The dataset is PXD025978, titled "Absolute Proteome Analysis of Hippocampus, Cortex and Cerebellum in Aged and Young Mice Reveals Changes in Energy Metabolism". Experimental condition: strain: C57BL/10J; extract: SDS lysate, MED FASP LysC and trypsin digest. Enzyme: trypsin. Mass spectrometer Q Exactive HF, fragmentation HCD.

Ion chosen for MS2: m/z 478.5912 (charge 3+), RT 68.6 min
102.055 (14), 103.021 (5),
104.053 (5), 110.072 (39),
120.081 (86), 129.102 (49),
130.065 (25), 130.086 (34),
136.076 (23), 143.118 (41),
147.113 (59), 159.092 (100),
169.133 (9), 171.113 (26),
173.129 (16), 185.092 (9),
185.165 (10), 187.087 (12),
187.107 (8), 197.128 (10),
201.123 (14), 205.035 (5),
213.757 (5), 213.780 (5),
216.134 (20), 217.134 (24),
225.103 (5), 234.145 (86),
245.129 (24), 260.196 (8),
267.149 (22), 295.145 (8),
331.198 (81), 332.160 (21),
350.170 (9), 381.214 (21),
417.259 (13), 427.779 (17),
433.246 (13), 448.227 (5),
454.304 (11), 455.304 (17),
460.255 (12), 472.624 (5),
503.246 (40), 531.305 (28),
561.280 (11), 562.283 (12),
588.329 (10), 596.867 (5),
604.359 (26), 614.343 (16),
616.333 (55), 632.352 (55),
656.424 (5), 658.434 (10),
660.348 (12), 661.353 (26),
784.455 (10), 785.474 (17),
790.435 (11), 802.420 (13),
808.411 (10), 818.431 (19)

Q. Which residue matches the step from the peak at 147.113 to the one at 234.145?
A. With a residue mass of 87.032, serine (S) matches the gap of 87.032.

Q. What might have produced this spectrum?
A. RIFNTWLGDPSK
How sure: 99%
Other contenders: none close

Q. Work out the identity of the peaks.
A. 120.081 = imm F | 129.102 = y1-H2O | 130.086 = y1-NH3 | 143.118 = int(LG-CO) | 147.113 = y1 | 159.092 = imm W | 171.113 = int(LG) | 185.092 = int(PS) | 216.134 = y2-H2O | 234.145 = y2 | 331.198 = y3 | 417.259 = b3 | 503.246 = y5 | 531.305 = b4 | 604.359 = a5 | 614.343 = b5-H2O | 616.333 = y6 | 632.352 = b5 | 790.435 = a6 | 818.431 = b6